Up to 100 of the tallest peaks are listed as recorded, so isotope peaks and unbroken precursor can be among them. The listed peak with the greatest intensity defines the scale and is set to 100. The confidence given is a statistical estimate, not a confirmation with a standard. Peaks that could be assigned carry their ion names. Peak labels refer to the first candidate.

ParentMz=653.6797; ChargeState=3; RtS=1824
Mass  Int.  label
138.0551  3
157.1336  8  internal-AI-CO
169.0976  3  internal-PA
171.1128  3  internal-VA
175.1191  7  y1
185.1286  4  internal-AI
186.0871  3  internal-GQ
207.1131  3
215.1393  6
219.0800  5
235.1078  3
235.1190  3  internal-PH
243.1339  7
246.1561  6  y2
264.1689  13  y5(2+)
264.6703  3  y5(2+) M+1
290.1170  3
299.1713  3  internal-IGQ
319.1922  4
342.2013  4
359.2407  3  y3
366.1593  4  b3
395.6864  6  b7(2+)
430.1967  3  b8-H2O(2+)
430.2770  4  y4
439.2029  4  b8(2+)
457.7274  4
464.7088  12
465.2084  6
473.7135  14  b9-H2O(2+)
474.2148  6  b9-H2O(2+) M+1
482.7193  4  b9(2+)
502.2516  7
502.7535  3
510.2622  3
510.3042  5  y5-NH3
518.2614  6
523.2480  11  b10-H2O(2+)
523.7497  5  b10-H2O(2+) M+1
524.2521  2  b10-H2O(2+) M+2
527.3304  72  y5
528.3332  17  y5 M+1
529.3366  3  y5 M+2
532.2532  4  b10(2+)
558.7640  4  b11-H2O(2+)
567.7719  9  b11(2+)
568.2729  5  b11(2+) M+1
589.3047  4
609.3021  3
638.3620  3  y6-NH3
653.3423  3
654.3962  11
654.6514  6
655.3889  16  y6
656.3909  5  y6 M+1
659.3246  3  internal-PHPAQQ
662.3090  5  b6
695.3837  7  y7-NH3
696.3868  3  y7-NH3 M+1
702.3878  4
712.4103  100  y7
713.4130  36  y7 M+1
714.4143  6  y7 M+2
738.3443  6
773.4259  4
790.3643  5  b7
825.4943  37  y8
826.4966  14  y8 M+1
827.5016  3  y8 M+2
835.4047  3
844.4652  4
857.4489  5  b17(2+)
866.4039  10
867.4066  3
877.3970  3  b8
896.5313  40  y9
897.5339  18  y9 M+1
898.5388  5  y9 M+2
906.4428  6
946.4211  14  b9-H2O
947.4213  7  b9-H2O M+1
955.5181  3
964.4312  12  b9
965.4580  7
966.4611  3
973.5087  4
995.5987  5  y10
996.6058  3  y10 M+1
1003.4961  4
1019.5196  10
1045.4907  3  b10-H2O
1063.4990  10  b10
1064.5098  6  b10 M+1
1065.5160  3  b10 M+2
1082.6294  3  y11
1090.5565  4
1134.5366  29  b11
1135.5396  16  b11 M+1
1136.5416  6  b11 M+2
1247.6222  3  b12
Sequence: MPHPAQQSSVAIGQPAIAR (prob. 99%)
Explained intensity: 79%
Bond coverage: 14 of 18
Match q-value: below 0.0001
Protein: Insulinase family protein (H16_A0365, Q0KEQ5)
Position in protein: 272-290
Organism: Cupriavidus necator
Order not fixed by the main ion series: M1-H3, P4-Q6

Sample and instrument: In terms of species, the sample is from Cupriavidus necator H16. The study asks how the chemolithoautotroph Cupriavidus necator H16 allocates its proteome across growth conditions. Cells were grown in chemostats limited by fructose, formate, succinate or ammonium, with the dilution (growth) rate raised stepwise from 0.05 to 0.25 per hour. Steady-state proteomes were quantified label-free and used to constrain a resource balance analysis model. The sample: strain: H16 (DSM 428); genome: GCA_000009285.2; material: whole cells; setting: chemostat steady state; medium: minimal medium, ammonium limitation (fructose carbon source); dilution rate: 0.20 per hour. The proteins had been digested by trypsin. Instrument: Q Exactive HF (fragmentation by HCD).